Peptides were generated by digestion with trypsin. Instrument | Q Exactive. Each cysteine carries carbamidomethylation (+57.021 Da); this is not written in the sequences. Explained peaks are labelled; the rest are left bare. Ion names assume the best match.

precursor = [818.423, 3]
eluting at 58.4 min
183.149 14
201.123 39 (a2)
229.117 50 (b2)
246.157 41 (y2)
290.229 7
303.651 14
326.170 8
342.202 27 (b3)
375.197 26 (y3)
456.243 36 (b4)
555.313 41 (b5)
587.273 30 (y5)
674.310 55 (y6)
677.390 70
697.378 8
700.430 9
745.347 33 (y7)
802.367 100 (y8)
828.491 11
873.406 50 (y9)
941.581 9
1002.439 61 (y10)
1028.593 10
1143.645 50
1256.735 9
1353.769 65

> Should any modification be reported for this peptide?
Modifications to report: none.

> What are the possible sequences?
1) DLLNVGAVDLVAATVEAGASPDEAR - 99%
Probably mixed in: GILPIDSLQLLIDAR (2+, m/z 818.99): y6 700.430, y7 828.491, y8 941.581, y12 1353.769